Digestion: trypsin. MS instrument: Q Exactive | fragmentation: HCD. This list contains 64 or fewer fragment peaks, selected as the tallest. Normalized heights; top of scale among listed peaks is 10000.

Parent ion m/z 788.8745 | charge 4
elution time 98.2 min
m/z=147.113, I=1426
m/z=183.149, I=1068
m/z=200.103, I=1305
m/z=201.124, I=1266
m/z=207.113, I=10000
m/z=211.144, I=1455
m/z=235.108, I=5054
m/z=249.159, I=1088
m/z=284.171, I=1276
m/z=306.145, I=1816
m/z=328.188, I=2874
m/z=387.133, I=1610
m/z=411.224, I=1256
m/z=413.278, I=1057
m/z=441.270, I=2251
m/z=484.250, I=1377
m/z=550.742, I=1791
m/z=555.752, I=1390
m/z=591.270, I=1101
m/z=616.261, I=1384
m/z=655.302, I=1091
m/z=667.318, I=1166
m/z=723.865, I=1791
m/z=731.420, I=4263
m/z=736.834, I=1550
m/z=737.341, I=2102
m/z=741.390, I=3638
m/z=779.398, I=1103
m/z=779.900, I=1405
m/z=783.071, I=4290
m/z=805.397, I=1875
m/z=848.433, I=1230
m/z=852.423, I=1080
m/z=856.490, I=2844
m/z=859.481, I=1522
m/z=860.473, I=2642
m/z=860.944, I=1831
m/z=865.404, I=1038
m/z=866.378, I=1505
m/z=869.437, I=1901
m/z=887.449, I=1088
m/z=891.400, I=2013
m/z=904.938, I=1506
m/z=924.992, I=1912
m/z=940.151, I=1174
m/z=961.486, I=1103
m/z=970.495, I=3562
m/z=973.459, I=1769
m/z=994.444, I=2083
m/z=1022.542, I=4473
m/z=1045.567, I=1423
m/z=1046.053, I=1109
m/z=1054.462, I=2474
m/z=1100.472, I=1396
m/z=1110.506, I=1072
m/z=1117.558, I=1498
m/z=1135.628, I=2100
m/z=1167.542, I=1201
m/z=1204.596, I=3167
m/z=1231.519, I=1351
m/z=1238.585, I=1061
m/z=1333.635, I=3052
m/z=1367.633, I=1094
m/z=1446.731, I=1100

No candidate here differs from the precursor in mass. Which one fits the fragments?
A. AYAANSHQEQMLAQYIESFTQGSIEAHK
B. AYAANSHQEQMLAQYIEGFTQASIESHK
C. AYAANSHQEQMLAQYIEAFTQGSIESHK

Result: A, AYAANSHQEQMLAQYIESFTQGSIEAHK. Match counts for b and y ions: 22 for A, 18 for B and 18 for C.

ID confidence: 99%
Marked peaks:
147.11,y1+
200.10,internal AQ
201.12,internal SI
207.11,a2+
235.11,b2+
284.17,y2+
306.15,b3+
484.25,y4+
550.74,b10++
616.26,b11++
667.32,y12++
723.87,y13++
741.39,y7+
805.40,y14++
852.42,y8-NH3+
869.44,y8+
904.94,y16++
961.49,y17++
970.50,y9+
973.46,y26+++
1100.47,b10+
1117.56,y10+
1204.60,y11+
1231.52,b11+
1333.64,y12+
1446.73,y13+
Likely co-fragmented peptide: LHDEEIQELQAQIQEQHVQIDMDVSKPDLTAALR (5+), giving b6+ 737.34, y8+ 856.49, b7+ 865.40, b8+ 994.44